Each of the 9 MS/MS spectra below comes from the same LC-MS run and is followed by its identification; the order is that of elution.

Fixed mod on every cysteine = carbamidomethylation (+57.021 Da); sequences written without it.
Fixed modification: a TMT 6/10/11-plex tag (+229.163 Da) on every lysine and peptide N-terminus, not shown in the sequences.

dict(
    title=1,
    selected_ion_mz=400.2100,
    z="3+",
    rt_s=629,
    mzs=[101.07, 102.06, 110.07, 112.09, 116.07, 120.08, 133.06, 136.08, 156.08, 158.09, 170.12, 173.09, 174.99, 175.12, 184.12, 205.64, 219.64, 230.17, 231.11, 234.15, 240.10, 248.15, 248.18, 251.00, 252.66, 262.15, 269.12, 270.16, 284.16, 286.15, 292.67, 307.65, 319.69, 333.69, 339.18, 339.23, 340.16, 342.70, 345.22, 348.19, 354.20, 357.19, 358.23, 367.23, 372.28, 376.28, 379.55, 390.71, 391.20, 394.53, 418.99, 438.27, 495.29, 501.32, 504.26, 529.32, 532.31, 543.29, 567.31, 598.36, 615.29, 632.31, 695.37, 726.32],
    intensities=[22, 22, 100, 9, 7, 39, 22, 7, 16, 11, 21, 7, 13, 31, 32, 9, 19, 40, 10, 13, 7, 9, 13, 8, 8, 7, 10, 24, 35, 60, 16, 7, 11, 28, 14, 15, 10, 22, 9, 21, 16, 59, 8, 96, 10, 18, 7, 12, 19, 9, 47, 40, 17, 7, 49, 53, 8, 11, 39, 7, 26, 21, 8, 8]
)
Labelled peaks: y1 175.12 | y2 286.15 | y3 357.19 | y4 504.26 | y5 632.31 | b1 367.23 | b1 2+ 184.12 | b2 438.27 | b2 2+ 219.64 | b3 567.31 | b3 2+ 284.16 | b4 695.37 | b4 2+ 348.19 | y1-NH3 158.09 | y2-NH3 269.12 | y3-H2O 339.18 | y3-NH3 340.16 | y5-NH3 615.29 | y5-H2O 2+ 307.65 | a1 339.23 | precursor-NH3 3+ 394.53 | imm Q 101.07 | imm E 102.06 | imm H 110.07 | imm R-NH3 112.09 | imm F 120.08 | intact tag 230.17
Call: HAEQFAE[Dehydrated]R (probable)
Monoisotopic mass: 1197.6094 Da
Source protein: Bacterioferritin (DQK91_16975, A0A6P1ZEG7)
Taxon: Oceanidesulfovibrio marinus
Measured neutral mass: 1197.608 Da
Order taken from the database: none

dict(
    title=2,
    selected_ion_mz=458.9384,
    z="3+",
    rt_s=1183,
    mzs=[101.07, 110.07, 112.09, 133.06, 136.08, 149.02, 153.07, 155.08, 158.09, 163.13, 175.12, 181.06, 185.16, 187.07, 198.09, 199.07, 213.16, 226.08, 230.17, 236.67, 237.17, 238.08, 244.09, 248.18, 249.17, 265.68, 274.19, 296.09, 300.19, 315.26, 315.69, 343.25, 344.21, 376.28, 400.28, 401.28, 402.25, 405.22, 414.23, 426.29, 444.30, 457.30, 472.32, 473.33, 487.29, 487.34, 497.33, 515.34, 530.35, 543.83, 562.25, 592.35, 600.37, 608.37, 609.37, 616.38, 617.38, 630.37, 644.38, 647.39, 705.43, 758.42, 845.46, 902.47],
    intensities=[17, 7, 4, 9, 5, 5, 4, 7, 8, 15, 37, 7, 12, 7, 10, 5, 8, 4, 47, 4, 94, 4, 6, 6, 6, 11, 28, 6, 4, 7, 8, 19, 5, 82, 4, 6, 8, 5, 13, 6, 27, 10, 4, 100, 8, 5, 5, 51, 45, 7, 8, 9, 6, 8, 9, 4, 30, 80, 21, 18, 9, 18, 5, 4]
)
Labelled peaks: y1 376.28 | y2 473.33 | y2 2+ 237.17 | y3 530.35 | y3 2+ 265.68 | y4 617.38 | b1 343.25 | b2 444.30 | b3 515.34 | b4 630.37 | b5 758.42 | b6 845.46 | b7 902.47 | y4-H2O 2+ 300.19 | b2-H2O 426.29 | b3-H2O 497.33 | a1 315.26 | a3 487.34 | GP internal 155.08 | AD internal 187.07 | DQ internal 244.09 | imm Q 101.07 | intact tag 230.17
Call: ITADQSGPK (secure)
Monoisotopic mass: 1373.7920 Da
Source protein: Chaperone protein DnaK (dnaK, A0A6P1ZEN0)
Taxon: Oceanidesulfovibrio marinus
Measured neutral mass: 1373.793 Da
Order taken from the database: none

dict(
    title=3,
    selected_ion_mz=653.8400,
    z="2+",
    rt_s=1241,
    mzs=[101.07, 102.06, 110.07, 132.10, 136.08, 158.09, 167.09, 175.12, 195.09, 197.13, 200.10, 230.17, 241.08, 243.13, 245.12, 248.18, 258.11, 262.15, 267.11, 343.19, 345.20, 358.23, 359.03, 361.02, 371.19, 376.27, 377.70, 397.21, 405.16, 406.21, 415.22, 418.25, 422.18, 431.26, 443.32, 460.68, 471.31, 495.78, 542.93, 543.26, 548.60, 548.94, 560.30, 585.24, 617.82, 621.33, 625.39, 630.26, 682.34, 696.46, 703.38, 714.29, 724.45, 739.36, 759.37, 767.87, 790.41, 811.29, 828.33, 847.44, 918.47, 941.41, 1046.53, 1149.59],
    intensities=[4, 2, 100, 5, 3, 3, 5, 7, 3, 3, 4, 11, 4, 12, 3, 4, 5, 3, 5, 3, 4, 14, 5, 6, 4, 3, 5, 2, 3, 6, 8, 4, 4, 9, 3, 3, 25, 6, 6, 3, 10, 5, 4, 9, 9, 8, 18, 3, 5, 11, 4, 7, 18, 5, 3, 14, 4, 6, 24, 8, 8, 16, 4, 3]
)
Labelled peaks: y1 132.10 | b2 418.25 | b5 703.38 | b6 790.41 | b7 847.44 | b8 918.47 | b9 1046.53 | y2-H2O 243.13 | y3-H2O 371.19 | imm Q 101.07 | imm E 102.06 | intact tag 230.17
Call: TSPSTSGAQEL (probable)
Monoisotopic mass: 1305.6615 Da
Measured neutral mass: 1305.665 Da
Order taken from the database: T1-S2, P3-T5

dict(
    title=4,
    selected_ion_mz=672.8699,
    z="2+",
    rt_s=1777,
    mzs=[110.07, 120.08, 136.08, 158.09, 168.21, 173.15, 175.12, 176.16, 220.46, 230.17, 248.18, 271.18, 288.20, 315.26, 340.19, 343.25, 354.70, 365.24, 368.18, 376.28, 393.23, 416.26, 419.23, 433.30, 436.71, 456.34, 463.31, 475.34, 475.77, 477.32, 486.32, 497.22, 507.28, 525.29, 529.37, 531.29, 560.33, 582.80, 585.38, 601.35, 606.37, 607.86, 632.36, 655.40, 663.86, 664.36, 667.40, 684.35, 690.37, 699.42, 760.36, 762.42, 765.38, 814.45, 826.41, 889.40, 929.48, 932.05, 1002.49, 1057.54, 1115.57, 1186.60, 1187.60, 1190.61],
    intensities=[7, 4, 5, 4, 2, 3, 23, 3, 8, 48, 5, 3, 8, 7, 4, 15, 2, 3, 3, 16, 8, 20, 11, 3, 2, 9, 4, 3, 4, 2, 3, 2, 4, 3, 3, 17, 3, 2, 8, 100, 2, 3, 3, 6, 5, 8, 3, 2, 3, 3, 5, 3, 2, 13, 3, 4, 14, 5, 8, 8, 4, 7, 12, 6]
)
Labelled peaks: y1 175.12 | y2 288.20 | y3 416.26 | y4 531.29 | y6 760.36 | y7 889.40 | y8 1002.49 | b1 343.25 | b2 456.34 | b3 585.38 | b4 699.42 | b5 814.45 | b6 929.48 | b7 1057.54 | y1-NH3 158.09 | y2-NH3 271.18 | a1 315.26 | precursor-H2O 2+ 663.86 | precursor-NH3 2+ 664.36 | intact tag 230.17
Call: LLENDN[Deamidated]QLR (secure)
Monoisotopic mass: 1343.7248 Da
Source protein: S41 family peptidase (E8L03_06145, A0ABX6NFZ7)
Taxon: Oceanidesulfovibrio marinus
Measured neutral mass: 1343.725 Da
Order taken from the database: none

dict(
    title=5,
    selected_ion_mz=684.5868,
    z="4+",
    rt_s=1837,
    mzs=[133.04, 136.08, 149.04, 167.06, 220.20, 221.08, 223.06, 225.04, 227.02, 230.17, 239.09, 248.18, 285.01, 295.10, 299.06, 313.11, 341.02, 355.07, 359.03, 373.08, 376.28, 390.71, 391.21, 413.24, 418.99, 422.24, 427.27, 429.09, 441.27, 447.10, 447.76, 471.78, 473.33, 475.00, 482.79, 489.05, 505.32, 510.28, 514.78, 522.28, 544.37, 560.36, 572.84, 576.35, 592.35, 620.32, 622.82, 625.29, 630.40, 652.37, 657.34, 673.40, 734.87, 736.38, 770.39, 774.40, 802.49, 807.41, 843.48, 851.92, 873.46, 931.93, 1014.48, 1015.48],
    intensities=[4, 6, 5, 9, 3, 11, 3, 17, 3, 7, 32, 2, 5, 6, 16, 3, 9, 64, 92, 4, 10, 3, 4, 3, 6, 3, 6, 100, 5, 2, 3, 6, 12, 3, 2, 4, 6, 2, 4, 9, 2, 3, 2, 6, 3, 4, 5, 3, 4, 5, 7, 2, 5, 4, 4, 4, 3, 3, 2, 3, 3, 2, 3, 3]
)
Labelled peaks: y1 376.28 | y8 2+ 734.87 | y9 2+ 770.39 | y10 2+ 851.92 | y11 2+ 931.93 | b3 620.32 | b5 774.40 | b6 873.46 | b7-H2O 1015.48 | imm C(cam) 133.04 | imm Y 136.08 | intact tag 230.17
Call: QDFPGVCYAGCQDKDCK (probable)
Monoisotopic mass: 2734.3122 Da
Source protein: DNA-binding protein (DQK91_02455, A0A6P1ZLI1)
Taxon: Oceanidesulfovibrio marinus
Measured neutral mass: 2734.318 Da
Order taken from the database: Q1-F3, P4-G5, G10-C16

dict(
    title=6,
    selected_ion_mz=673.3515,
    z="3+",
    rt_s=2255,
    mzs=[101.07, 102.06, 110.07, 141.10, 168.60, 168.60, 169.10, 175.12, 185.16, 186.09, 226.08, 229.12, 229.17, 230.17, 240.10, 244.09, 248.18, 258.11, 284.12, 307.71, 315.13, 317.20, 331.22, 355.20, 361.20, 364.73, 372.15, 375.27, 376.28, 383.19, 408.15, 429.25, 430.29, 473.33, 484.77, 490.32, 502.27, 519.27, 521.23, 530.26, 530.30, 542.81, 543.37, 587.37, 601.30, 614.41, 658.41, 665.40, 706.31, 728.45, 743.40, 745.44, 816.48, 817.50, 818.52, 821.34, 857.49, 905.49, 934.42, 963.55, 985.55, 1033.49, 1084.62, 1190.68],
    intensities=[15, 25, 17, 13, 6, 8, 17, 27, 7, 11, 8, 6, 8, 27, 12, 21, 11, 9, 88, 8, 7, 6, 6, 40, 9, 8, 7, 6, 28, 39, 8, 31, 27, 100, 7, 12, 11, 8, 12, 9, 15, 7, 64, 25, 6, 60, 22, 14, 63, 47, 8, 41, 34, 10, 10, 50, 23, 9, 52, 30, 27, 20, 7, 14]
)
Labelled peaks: y1 175.12 | y2 361.20 | y3 521.23 | y5 706.31 | y6 821.34 | y7 934.42 | y8 1033.49 | y13 3+ 530.26 | b1 331.22 | b2 430.29 | b3 543.37 | b4 614.41 | b5 728.45 | b6 857.49 | b7 985.55 | b8 1084.62 | ANE internal 315.13 | NEQ internal 372.15 | imm Q 101.07 | imm E 102.06 | intact tag 230.17
Call: TVLANEQVIDGQCWR (secure)
Monoisotopic mass: 2017.0254 Da
Source protein: Leucine--tRNA ligase (leuS, A0ABX6NDF9)
Taxon: Oceanidesulfovibrio marinus
Measured neutral mass: 2017.033 Da
Order taken from the database: G11-Q12

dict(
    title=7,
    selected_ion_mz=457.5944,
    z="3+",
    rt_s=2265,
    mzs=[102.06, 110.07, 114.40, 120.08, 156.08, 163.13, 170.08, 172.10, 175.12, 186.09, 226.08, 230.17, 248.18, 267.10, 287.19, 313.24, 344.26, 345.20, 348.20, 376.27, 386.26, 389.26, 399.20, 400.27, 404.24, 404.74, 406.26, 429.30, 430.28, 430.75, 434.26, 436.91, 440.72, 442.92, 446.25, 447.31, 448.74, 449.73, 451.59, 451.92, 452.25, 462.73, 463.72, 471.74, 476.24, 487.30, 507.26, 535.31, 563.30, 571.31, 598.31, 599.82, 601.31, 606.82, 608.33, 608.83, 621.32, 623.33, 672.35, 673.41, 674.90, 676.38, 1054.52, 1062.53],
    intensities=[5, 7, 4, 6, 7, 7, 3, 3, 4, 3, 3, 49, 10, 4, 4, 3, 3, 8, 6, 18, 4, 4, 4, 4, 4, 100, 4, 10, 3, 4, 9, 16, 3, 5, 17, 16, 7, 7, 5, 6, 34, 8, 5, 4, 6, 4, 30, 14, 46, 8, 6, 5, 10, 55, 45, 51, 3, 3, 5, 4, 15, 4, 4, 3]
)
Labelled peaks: y1 376.27 | y2 447.31 | y4 2+ 348.20 | y5 2+ 404.74 | b1 287.19 | b2 434.26 | b3 563.30 | b4 676.38 | y2-H2O 429.30 | y2-NH3 430.28 | a2 406.26 | a3 535.31 | precursor-H2O 3+ 451.59 | precursor-NH3 3+ 451.92 | imm E 102.06 | imm F 120.08 | intact tag 230.17
Call: GFELPEAK plus a sodium ion in place of a proton (+21.982 Da), site not determined (probable)
Source protein: Large ribosomal subunit protein uL4 (rplD, A0A6P1ZE37)
Taxon: Oceanidesulfovibrio marinus
Measured neutral mass: 1369.761 Da

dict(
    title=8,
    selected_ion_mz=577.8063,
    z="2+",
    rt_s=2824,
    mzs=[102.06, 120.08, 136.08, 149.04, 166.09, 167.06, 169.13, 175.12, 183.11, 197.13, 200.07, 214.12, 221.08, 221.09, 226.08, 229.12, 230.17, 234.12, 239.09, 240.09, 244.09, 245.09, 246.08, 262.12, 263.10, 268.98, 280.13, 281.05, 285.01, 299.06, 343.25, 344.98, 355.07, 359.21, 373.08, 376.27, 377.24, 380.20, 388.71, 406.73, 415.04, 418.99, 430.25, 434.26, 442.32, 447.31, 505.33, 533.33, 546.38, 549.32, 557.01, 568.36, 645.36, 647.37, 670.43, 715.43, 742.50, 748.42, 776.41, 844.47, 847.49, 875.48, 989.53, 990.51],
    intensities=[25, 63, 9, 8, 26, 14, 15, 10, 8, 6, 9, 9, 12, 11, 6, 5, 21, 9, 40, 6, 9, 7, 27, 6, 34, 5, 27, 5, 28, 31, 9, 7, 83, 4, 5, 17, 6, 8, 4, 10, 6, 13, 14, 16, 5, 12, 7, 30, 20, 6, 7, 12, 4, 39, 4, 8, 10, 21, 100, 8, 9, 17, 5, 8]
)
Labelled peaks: y1 166.09 | y2 280.13 | b1 377.24 | b2 434.26 | b3 533.33 | b4 647.37 | b5 776.41 | b6 875.48 | b7 989.53 | y2-H2O 262.12 | y2-NH3 263.10 | a3 505.33 | a5 748.42 | a6 847.49 | imm E 102.06 | imm F 120.08 | intact tag 230.17
Call: FGVNEVNF (secure)
Monoisotopic mass: 1153.5971 Da
Source protein: Uncharacterized protein (DQK91_10590, A0A6P1ZGX4)
Taxon: Oceanidesulfovibrio marinus
Measured neutral mass: 1153.598 Da
Order taken from the database: none

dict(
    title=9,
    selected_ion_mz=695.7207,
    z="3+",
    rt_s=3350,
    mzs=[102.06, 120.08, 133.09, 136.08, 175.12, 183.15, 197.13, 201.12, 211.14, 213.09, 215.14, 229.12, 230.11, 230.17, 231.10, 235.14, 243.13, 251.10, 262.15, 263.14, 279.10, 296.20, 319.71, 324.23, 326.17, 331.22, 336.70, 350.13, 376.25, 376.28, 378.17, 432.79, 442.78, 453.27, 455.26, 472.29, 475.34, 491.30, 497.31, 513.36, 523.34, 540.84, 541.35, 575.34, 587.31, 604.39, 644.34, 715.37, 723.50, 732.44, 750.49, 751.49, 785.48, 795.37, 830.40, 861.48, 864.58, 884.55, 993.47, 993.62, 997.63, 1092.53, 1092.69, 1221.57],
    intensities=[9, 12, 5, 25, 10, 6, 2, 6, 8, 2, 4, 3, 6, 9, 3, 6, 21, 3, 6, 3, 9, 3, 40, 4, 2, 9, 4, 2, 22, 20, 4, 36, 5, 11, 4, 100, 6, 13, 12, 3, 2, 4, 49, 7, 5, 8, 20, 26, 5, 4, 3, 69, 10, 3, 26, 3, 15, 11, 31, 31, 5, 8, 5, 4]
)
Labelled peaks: y1 175.12 | y2 262.15 | y4 472.29 | y5 587.31 | y6 644.34 | y7 715.37 | y8 830.40 | y9 993.47 | y10 1092.53 | y11 1221.57 | b1 331.22 | b3 541.35 | b5 751.49 | b6 864.58 | b7 993.62 | b8 1092.69 | y4-NH3 455.26 | b3-H2O 523.34 | a3 513.36 | a5 723.50 | PL-CO internal 183.15 | IS internal 201.12 | PL internal 211.14 | DP internal 213.09 | LE-CO internal 215.14 | EV internal 229.12 | VY-CO internal 235.14 | LE internal 243.13 | YD-CO internal 251.10 | VY internal 263.14 | YD internal 279.10 | LPL internal 324.23 | DPI internal 326.17 | YDA internal 350.13 | VYD internal 378.17 | PLLE internal 453.27 | imm E 102.06 | imm Y 136.08 | intact tag 230.17
Call: TPLPLLEVYDAGDPISR (secure)
Monoisotopic mass: 2084.1357 Da
Measured neutral mass: 2084.140 Da
Order taken from the database: P2-L3, P4-L5, P14-I15

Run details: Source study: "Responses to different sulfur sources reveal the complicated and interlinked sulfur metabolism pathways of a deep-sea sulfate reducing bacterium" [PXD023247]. Source organism: Oceanidesulfovibrio marinus. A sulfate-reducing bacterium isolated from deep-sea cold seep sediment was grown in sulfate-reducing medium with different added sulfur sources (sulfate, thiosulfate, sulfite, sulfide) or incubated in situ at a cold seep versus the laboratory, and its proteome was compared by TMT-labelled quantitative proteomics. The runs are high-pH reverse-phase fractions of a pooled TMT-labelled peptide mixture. Conditions of this sample: run type: fraction series; strain: CS1; material: cells. Protease for the digest: trypsin. The spectra come from Q Exactive Plus, and fragmentation was by HCD.